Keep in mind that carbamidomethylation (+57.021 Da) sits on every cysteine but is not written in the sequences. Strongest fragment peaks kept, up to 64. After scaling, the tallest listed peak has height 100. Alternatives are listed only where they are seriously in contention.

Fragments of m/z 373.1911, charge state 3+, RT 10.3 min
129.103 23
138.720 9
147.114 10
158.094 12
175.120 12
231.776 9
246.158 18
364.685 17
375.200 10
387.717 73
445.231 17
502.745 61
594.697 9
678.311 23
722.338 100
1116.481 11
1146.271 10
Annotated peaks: y1-NH3 at 158.094, y1 at 175.120, y2 at 246.158, y3 at 375.200, y6 2+ at 387.717, y7 2+ at 445.231, y8 2+ at 502.745
Match: LDDKRDEAR, 0.99
Theoretical neutral mass: 1116.5523 Da
Precursor mass error: -0.8 ppm
Intensity explained: 48%
Bond coverage: 6 of 8
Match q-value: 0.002
Precursor neutral mass: 1116.551 Da

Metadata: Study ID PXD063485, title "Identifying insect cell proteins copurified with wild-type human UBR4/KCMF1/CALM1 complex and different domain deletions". Sampled organism(s): Trichoplusia ni. Complexes overexpressed in High Five cells, purified by HisTrap and size-exclusion chromatography; in-solution urea denaturation, DTT/IAA, digestion with trypsin, LysC or AspN (semi-specific N-terminal search); Orbitrap Exploris 480. Sample details: strain: High Five cells; material: purified recombinant human UBR4/KCMF1/CALM1 complex with copurified insect proteins; extract: HisTrap affinity and size-exclusion purification. Proteins were digested with trypsin. The instrument in this experiment was Orbitrap Exploris 480; ions were fragmented by HCD.